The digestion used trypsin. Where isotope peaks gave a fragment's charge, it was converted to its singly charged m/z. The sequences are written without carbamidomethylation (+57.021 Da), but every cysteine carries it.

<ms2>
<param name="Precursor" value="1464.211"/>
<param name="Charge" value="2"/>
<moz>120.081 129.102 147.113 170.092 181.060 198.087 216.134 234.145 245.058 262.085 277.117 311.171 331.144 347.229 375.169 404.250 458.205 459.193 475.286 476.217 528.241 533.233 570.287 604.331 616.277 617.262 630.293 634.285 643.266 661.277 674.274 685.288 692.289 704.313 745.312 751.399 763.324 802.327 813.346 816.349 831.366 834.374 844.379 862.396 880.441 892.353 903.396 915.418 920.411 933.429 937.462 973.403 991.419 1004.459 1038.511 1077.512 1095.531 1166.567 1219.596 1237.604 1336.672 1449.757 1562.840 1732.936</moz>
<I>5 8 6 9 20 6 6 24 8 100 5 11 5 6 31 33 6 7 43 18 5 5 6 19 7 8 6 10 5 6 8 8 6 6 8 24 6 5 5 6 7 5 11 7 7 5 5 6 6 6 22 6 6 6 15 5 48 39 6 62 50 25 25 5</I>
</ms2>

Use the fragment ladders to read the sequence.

The 2+ precursor ion, m/z 1464.211, has neutral mass 2926.407 Da.

y ions: C-terminus first, starting mass water plus a proton (19.018):
y1 147.113: +128.095 = K
y2 234.145: +87.032 = S
y3 347.229: +113.084 = L/I
y4 404.250: +57.021 = G
y5 475.286: +71.036 = A
y6 604.331: +129.045 = E
y7 751.399: +147.068 = F
y8 880.441: +129.042 = E
y9 937.462: +57.021 = G
y10 1038.511: +101.049 = T
y11 1095.531: +57.020 = G
y12 1166.567: +71.036 = A
y13 1237.604: +71.037 = A
y14 1336.672: +99.068 = V
y15 1449.757: +113.085 = L/I
y16 1562.840: +113.083 = L/I
y18 1732.936: +170.096 = a gap, perhaps A + V, or G + L/I
From the final y ion to the whole peptide (MH+): 1194.48 = residues not identified by this step

Here is the b series, read from the N-terminus and starting from a proton (1.007):
b2 262.085: +261.078 = a gap, perhaps C(+57.02) + T, or M(+15.99) + N
b3 375.169: +113.084 = L/I
b4 476.217: +101.048 = T
b5 533.233: +57.016 = G
b6 634.285: +101.052 = T
b? 920.411: +286.126 = residues not identified by this step

The complement of y 1732.936 lies 275.08 from b 920.411: a gap, perhaps C(+57.02) + D, or M(+15.99) + Q

Reading, N- to C-terminus: {261.078}LTGT{286.126}{275.08}{170.096}LLVAAGTGEFEAGLSK (unresolved stretches are given as masses). L = Leu or Ile.

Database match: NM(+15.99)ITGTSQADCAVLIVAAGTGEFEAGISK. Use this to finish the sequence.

- NM(+15.99): calculated 261.078, observed 261.078
- SQA: calculated 286.128, observed 286.126
- DC(+57.02): calculated 275.058, observed 275.08
- AV: calculated 170.106, observed 170.096
The whole peptide comes to 2926.405 Da, against 2926.407 measured.

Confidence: almost certain, 99%
Annotated peaks: 120.081 is imm. F, 129.102 is y1-H2O, 147.113 is y1, 198.087 is b2-CH4SO, 216.134 is y2-H2O, 234.145 is y2, 245.058 is b2-NH3, 262.085 is b2, 277.117 is EF internal, 311.171 is b3-CH4SO, 331.144 is CAV internal, 347.229 is y3, 375.169 is b3, 404.250 is y4, 458.205 is b4-H2O, 459.193 is b4-NH3, 475.286 is y5, 476.217 is b4, 533.233 is b5, 570.287 is b6-CH4SO, 604.331 is y6, 616.277 is b6-H2O, 617.262 is b6-NH3, 634.285 is b6, 751.399 is y7, 831.366 is b8-H2O, 880.441 is y8, 920.411 is b9, 937.462 is y9, 1038.511 is y10, 1077.512 is y11-H2O, 1095.531 is y11, 1166.567 is y12, 1219.596 is y13-H2O, 1237.604 is y13, 1336.672 is y14, 1449.757 is y15, 1562.840 is y16, 1732.936 is y18